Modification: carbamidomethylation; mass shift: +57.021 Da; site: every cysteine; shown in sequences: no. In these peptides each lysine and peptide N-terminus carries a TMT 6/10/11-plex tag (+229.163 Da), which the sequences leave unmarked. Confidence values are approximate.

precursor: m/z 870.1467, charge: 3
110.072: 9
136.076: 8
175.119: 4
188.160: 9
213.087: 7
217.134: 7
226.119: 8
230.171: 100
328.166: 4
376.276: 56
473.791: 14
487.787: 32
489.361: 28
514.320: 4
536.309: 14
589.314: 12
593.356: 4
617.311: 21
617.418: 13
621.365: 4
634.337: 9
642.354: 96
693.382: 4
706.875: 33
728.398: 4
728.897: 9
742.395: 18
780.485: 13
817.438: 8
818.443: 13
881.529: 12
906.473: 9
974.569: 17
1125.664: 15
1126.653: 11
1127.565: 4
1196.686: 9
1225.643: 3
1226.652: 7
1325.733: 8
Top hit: GSGGEKPPDEAPFTYQLK
Certainty: 99%
Also possible: none in contention
Molecular formula: C110[13C]12H189N24[15N]3O35
Precursor mass error: +1.1 ppm
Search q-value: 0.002
Source protein: Titin (Ttn, A2ASS6)
Taxon: Mus musculus
Precursor neutral mass: 2607.418 Da
Termini: one end was not made by the enzyme
Residues whose order the peaks leave open: G1-E5, P8-D9, P12-F13
Fragment assignments: 136.076 -> immonium Y; 213.087 -> internal PD; 230.171 -> cleaved tag; 376.276 -> y1; 487.787 -> b6^2+; 489.361 -> y2; 536.309 -> b7^2+; 589.314 -> a5; 617.311 -> b5; 617.418 -> y3; 642.354 -> b9^2+; 706.875 -> b10^2+; 742.395 -> b11^2+; 780.485 -> y4; 881.529 -> y5; 906.473 -> b14-NH3^2+; 974.569 -> b6; 1196.686 -> y8; 1325.733 -> y9

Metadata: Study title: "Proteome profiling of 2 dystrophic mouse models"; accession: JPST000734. Sample from Mus musculus. Experimental condition: strain: C57BL/6 background; material: tibialis anterior muscle; health: mixed: healthy and Duchenne muscular dystrophy models; time: 80 weeks of age; multiplexed genotypes: wild type, mdx, mdx52 (3 mice each); fraction: IEF fraction 61. The digestion used trypsin. These are HCD spectra acquired on Q Exactive.